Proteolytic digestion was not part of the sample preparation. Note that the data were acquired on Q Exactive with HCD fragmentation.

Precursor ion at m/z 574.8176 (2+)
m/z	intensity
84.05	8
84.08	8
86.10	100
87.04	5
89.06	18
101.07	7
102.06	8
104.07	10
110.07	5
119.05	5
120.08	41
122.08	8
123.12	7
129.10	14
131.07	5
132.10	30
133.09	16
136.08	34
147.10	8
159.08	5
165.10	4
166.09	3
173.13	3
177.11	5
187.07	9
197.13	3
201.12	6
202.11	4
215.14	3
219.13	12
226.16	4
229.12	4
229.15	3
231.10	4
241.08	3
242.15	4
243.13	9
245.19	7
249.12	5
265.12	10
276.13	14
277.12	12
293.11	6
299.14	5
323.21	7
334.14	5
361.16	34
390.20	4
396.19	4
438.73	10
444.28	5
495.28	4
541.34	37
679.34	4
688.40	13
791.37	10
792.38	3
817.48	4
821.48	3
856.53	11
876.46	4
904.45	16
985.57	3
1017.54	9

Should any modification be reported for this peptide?
Negative.

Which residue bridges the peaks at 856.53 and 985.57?
They sit 129.04 apart, and that matches glutamate (E) (residue mass 129.04).

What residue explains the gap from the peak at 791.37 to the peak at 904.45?
Spacing 113.08 -> leucine or isoleucine (L/I), residue mass 113.08.

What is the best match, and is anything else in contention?
YENLRDILL
Posterior probability: 95%
Alternative assignments: none found

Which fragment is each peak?
132.10 = y1, 245.19 = y2, 856.53 = y7, 985.57 = y8, 293.11 = b2, 791.37 = b6, 396.19 = b6²⁺, 904.45 = b7, 1017.54 = b8, 265.12 = a2, 876.46 = a7, 84.05 = imm E-H2O, 86.10 = imm L/I, 102.06 = imm E, 136.08 = imm Y

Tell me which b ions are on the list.
b2, b6, b7 and b8.

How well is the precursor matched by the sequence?
Computed m/z 574.8191, giving -2.7 ppm error.

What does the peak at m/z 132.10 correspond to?
That's y1 at m/z 132.10, in other words the last residue (L), charge 1+.

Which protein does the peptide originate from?
Serine/threonine-protein kinase VRK1 (VRK1, Q99986), residues 317 to 325.